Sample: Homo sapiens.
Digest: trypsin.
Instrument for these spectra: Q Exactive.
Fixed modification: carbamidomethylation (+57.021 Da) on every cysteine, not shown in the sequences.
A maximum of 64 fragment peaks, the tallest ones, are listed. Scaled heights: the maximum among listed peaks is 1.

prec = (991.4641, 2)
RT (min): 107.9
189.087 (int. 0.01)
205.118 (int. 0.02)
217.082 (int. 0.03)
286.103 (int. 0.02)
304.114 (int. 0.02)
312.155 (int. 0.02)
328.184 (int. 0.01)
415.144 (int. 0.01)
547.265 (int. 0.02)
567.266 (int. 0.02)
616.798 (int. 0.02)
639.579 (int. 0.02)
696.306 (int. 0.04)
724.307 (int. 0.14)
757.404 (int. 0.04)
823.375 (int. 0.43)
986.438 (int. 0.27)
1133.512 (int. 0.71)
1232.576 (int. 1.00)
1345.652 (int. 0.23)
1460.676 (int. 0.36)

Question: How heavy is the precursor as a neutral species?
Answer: By the relation M = (m/z − 1.00728) × 2, M is 1980.914 Da.

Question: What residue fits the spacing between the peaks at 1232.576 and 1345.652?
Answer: That is a gap of 113.076, so it matches leucine or isoleucine (L/I) (residue mass 113.084).

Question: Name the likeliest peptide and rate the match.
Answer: TDCPIHVYFVLDTSESV (confidence 99%)

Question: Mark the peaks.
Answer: b10 (1232.576) | b9 (1133.512) | b7 (823.375) | b12 (1460.676) | b8 (986.438) | b11 (1345.652) | b6 (724.307) | internal PIHVYF (757.404) | b2 (217.082) | y2 (205.118) | internal DTS (304.114) | internal DTS-H2O (286.103) | b10^2 (616.798) | internal HVYF (547.265) | a2 (189.087) | internal VLD (328.184)